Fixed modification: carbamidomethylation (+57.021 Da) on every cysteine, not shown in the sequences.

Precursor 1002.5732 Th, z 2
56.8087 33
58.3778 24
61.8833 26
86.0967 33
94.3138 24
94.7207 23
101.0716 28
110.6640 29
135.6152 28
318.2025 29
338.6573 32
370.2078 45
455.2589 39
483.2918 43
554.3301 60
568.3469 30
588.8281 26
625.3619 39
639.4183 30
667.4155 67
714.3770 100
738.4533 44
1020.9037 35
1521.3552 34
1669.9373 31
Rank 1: VAAQIALAAEPPLPITSVDK
Est. probability: 0.90
Mods: none
Formula: C91H154N22O28
Backbone bonds with an ion: 5 of 19
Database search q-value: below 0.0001
Protein match: 3-isopropylmalate dehydrogenase (CNAG_00450, J9VE48)
Protein positions: 173-192
Assigned peaks: 86.0967 -> imm(L/I), 101.0716 -> imm(Q), 370.2078 -> b4, 483.2918 -> b5, 554.3301 -> b6, 639.4183 -> a7, 667.4155 -> b7, 738.4533 -> b8

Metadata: Species sampled: Cryptococcus neoformans VNI. Sample conditions: strain: clinical isolate 2807 (VNI); material: cytoplasmic protein extract of yeast cells; medium: minimal medium. The protein sample was treated with trypsin for digestion. Recorded on Q Exactive HF.